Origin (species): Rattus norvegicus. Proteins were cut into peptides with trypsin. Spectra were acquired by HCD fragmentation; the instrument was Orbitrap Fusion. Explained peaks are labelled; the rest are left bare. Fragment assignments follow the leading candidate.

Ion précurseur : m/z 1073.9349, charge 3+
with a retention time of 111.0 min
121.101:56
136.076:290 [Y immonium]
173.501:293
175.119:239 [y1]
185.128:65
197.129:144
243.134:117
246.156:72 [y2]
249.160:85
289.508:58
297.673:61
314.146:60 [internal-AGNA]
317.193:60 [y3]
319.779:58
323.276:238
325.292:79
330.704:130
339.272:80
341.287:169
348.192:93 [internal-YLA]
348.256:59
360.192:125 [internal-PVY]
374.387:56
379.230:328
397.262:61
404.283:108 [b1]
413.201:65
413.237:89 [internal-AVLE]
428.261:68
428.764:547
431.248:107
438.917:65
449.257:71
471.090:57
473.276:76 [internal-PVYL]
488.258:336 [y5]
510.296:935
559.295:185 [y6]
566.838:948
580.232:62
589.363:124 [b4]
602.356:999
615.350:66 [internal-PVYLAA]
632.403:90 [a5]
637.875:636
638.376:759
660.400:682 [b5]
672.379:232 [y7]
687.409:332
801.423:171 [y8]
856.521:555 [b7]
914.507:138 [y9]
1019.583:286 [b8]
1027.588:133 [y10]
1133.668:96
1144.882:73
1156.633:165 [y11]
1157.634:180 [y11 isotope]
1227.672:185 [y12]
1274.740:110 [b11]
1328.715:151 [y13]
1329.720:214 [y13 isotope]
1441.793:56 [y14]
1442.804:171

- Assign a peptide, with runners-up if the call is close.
  [TMTpro]-VGAGAPVYLAAVLEYLTAEILELAGNAAR
Est. probability: 99%
Close rivals: none close

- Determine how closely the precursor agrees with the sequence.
  Using the theoretical m/z of 1073.9365, one obtains an error of -1.5 ppm.

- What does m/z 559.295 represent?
  Ion y6 is the peak at m/z 559.295: the last 6 residues (AGNAAR), charge 1+.